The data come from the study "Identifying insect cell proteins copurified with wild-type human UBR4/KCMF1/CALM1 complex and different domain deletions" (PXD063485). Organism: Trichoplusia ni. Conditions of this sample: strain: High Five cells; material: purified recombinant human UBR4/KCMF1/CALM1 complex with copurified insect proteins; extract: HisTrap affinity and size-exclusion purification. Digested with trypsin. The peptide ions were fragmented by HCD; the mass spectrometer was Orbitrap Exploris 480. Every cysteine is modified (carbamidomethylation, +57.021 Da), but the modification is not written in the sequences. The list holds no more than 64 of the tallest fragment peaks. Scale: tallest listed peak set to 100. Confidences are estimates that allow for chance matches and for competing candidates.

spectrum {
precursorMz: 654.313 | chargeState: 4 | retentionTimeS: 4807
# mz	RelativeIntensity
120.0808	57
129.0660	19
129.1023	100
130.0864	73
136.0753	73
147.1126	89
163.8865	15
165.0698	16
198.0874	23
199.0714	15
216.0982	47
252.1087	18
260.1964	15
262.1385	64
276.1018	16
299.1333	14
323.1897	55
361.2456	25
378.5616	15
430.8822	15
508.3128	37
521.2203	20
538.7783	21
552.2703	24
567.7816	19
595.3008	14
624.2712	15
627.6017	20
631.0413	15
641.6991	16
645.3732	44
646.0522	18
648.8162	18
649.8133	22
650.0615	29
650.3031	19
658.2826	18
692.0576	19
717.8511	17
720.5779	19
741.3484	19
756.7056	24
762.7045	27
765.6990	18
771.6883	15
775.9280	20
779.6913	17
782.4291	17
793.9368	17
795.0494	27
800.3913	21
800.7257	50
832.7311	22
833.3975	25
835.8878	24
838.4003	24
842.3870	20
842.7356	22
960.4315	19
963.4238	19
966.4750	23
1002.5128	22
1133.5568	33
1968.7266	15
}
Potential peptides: {"TNNSVRTFFNHYMGYHHFTLK": "almost certain, 99%"}
Modifications: none; Chemical formula: C120H168N34O31S; Matched intensity: 54%; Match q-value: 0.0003; Protein: Zinc finger protein Xfin-like (LOC113502147, A0A7E5WG01); Observed mass: 2613.223 Da; Order taken from the database: N3-H11, G14-Y15
Explained peaks: 120.0808 [imm F], 129.1023 [y1-H2O], 130.0864 [y1-NH3], 136.0753 [imm Y], 147.1126 [y1], 198.0874 [b2-H2O], 199.0714 [b2-NH3], 216.0982 [b2], 252.1087 [internal NH], 260.1964 [y2], 323.1897 [y5++], 361.2456 [y3], 508.3128 [y4], 645.3732 [y5], 648.8162 [y10++], 649.8133 [prec-H2O++++], 650.0615 [prec-NH3++++], 741.3484 [b12++], 782.4291 [y6], 800.3913 [y19+++], 800.7257 [y19+++ 13C], 838.4003 [y20+++], 1002.5128 [y8], 1133.5568 [y9]